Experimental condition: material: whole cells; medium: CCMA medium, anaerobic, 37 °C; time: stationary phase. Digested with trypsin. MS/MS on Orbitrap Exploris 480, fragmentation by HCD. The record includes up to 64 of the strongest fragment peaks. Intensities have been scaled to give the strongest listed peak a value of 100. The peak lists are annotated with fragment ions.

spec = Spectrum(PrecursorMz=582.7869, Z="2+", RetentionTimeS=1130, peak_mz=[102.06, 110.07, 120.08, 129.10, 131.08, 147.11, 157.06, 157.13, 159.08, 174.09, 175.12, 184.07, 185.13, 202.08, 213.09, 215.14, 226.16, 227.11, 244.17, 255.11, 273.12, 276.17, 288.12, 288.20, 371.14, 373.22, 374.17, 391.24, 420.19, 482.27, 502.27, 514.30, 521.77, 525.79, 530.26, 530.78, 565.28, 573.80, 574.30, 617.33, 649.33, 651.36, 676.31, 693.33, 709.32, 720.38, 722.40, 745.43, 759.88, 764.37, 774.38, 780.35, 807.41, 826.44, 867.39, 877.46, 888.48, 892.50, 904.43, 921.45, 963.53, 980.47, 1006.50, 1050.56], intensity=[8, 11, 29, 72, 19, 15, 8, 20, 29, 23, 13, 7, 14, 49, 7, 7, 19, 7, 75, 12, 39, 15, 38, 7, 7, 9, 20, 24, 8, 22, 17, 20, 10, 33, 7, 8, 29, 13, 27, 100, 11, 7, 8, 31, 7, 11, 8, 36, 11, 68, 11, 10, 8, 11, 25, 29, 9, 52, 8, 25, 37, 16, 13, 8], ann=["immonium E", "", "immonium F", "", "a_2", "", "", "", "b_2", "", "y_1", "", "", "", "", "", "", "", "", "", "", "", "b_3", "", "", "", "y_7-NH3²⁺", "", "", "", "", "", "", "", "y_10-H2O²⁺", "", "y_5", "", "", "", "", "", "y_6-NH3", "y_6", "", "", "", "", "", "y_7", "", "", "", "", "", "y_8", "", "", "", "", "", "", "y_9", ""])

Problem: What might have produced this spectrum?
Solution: SAEIAQGFGER
Certainty: secure
Not ruled out: none
Looks chimeric with: NSAFKPEFPK [z=2] - 147.11 y_1, 202.08 b_2, 244.17 y_2, 273.12 b_3, 391.24 y_3, 420.19 b_4, 617.33 y_5, 745.43 y_6, 774.38 b_7, 892.50 y_7, 921.45 b_8, 963.53 y_8, 1050.56 y_9